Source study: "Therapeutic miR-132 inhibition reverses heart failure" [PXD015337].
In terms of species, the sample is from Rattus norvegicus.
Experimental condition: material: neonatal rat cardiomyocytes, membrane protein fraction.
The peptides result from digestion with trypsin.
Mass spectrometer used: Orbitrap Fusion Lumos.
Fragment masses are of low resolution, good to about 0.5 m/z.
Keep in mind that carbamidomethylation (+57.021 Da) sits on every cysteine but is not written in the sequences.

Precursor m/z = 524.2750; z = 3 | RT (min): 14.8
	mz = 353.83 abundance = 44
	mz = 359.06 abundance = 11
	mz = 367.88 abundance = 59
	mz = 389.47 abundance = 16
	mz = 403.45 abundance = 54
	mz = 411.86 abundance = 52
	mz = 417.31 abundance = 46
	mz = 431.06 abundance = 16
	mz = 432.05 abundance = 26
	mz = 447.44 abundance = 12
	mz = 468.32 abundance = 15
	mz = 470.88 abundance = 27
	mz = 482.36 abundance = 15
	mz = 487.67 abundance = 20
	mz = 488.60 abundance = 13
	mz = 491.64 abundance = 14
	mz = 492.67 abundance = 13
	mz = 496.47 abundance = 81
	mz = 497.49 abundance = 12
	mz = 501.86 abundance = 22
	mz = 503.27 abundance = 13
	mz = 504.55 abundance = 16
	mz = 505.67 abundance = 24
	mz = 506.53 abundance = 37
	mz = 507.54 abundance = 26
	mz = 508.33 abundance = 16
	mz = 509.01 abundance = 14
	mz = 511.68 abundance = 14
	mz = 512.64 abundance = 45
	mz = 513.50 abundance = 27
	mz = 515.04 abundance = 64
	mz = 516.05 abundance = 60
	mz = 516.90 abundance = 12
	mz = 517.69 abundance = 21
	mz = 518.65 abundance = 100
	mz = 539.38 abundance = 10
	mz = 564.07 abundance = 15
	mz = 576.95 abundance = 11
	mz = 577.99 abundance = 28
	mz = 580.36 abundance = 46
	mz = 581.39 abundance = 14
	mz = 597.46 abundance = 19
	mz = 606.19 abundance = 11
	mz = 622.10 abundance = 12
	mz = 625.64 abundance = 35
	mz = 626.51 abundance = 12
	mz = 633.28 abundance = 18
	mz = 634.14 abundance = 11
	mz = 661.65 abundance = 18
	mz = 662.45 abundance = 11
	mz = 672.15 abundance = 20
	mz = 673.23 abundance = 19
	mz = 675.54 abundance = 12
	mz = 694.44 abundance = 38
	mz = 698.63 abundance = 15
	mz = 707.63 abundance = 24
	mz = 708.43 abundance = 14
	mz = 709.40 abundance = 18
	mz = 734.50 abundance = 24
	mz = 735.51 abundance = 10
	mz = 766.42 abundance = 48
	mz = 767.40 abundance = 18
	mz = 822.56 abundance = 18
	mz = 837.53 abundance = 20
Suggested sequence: RVRSVHSTASSNNR
Confidence: fair
Next best: none in contention
Fragment annotation: 580.36: y11 2+; 822.56: b7; 411.86: b7 2+; 518.65: precursor-H2O 3+